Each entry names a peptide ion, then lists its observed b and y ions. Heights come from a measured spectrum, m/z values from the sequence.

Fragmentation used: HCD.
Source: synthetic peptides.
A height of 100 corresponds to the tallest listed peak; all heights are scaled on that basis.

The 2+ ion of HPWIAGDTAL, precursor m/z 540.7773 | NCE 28
132.102 100 y1
203.139 35 y2
235.119 53 b2
303.163 5 b5^2+
421.198 8 b3
439.711 13 b8^2+
534.282 33 b4
605.319 42 b5
662.341 23 b6
777.368 50 b7
878.416 53 b8
949.453 36 b9

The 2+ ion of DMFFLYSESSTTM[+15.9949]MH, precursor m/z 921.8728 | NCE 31
156.077 24 y1
247.075 68 b2
287.117 11 y2
394.143 100 b3
434.153 12 y3
535.200 15 y4
541.212 27 b4
636.248 7 y5
654.296 12 b5
723.280 14 y6
810.312 22 y7
939.355 11 y8
1026.387 52 y9
1189.450 55 y10
1302.534 21 y11
1449.603 6 y12

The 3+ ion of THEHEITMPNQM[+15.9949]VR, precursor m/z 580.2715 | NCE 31
175.119 7 y1
239.114 9 b2
274.187 3 y2
317.633 17 b5^2+
374.175 23 b6^2+
380.692 66 y6^2+
421.223 2 y3
424.698 42 b7^2+
446.212 6 y7^2+
490.219 9 b8^2+
505.215 9 b4
549.281 9 y4
634.258 30 b5
663.324 23 y5
747.342 18 b6
760.377 100 y6
848.390 21 b7
891.418 13 y7
979.430 12 b8
992.465 11 y8

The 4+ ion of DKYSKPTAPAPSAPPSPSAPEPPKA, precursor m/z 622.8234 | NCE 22
206.631 1 y4^2+
244.129 1 b2
319.679 3 y6^2+
355.198 1 y7^2+
407.193 1 b3
412.255 2 y4
438.894 1 b13^3+
447.240 8 y9^2+
471.245 2 b14^3+
494.225 1 b4
503.596 1 b15^3+
530.277 1 b10^2+
532.607 2 b16^3+
539.282 1 y11^2+
578.803 3 b11^2+
587.809 13 y12^2+
593.969 1 b18^3+
622.320 96 b5
623.327 100 y13^2+
638.351 4 y6
657.838 15 b13^2+
706.364 2 b14^2+
715.370 1 y15^2+
796.420 1 y8
798.407 5 b16^2+
799.415 1 y17^2+
891.457 1 b8
893.473 3 y9
925.968 1 b19^2+
1077.557 2 y11